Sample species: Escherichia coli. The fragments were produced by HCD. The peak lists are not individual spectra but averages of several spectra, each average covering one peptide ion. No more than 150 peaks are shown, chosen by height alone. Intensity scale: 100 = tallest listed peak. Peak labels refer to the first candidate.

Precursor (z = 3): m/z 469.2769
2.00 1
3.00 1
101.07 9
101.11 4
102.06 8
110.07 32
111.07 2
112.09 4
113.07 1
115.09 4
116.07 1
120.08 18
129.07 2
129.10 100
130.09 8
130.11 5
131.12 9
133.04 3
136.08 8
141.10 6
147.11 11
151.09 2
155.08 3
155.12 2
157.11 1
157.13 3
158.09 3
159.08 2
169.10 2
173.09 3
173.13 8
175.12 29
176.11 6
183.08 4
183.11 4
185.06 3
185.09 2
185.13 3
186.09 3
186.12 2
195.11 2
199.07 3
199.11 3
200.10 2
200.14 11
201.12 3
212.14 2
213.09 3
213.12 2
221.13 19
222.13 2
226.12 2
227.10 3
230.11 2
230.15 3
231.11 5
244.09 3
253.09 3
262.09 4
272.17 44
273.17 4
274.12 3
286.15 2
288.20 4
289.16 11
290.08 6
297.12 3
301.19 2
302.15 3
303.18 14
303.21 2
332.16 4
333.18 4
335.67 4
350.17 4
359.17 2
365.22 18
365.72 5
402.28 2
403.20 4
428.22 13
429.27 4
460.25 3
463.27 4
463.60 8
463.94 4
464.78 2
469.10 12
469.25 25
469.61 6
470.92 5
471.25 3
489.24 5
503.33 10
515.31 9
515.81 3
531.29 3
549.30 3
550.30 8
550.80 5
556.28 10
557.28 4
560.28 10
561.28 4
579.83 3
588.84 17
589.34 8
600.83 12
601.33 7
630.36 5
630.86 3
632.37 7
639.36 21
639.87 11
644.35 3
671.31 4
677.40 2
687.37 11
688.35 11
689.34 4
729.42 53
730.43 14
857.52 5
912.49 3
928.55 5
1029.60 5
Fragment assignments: 175.12 = y1, 303.21 = y2, 402.28 = y3, 503.33 = y4, 632.37 = y5, 729.42 = y6, 365.22 = y6++, 857.52 = y7, 429.27 = y7++, 928.55 = y8, 464.78 = y8++, 1029.60 = y9, 515.31 = y9++, 588.84 = y10++, 639.36 = y11++, 230.15 = b2, 549.30 = b5, 677.40 = b6, 157.11 = y1-H2O, 158.09 = y1-NH3, 579.83 = y10-H2O++, 630.36 = y11-H2O++, 212.14 = b2-H2O, 213.12 = b2-NH3, 531.29 = b5-H2O, 101.11 = a1, 463.27 = parent-H2O+++, 463.60 = parent-NH3+++, 301.19 = internal TAK, 332.16 = internal TFT-H2O, 350.17 = internal TFT, 102.06 = imm E, 112.09 = imm R-NH3, 120.08 = imm F, 365.72 = y6++ isotope, 463.94 = parent-NH3+++ isotope, 515.81 = y9++ isotope, 589.34 = y10++ isotope, 630.86 = y11-H2O++ isotope, 639.87 = y11++ isotope, 730.43 = y6 isotope
Proposed peptides:
1. KTFTAKPETVKR | 99%
Modified residues: none
Calculated monoisotopic mass: 1404.8089 Da
Explained intensity: 35%
Cleavages seen: 11 of 11
Protein's organism: Escherichia coli